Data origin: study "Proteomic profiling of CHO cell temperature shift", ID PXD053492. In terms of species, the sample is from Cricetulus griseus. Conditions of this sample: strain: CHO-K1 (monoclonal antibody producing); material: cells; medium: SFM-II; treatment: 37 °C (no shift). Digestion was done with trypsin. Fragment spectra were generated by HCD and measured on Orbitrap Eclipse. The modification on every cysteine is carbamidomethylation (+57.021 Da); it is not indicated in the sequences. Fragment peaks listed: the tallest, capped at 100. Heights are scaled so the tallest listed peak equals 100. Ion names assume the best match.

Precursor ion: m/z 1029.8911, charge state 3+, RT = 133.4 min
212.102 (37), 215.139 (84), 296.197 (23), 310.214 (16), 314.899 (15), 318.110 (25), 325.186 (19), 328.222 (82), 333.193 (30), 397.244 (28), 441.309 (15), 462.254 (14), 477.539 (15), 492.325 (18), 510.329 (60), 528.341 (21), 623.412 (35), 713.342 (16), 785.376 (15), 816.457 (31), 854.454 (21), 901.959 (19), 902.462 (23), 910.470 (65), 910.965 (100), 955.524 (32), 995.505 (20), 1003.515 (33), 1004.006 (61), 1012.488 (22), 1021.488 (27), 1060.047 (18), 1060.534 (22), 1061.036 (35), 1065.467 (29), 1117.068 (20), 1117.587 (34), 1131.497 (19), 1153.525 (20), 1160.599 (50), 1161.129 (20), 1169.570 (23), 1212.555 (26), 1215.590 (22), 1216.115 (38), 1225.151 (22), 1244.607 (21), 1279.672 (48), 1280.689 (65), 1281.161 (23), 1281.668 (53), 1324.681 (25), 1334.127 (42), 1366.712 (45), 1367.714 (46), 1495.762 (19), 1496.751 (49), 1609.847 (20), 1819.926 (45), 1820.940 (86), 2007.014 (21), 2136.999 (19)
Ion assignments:
333.193  y2
854.454  y7
1279.672  y11
1366.712  y12
1495.762  y13
1819.926  y16
910.470  y16 2+
1003.515  y18 2+
1060.047  y19 2+
1280.689  y23 2+
215.139  b2
328.222  b3
441.309  b4
528.341  b5
901.959  y16-NH3 2+
310.214  b3-H2O
510.329  b5-H2O
623.412  b6-H2O
325.186  internal-PNI
902.462  y16-NH3 2+ isotope
910.965  y16 2+ isotope
1367.714  y12 isotope
1820.940  y16 isotope
Best match: TILLSIQSLLGEPNIESPLNTHAAELWK
Confidence: highly likely
Next best: none close
Modified residues: none
Monoisotopic mass: 3086.6652 Da
Explained intensity: 49%
Bonds covered: 12 of 27
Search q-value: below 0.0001
Order not shown by the fragments: T1-I2, I6-L9, G11-E12, P13-I15, P18-T21, H22-L26, W27-K28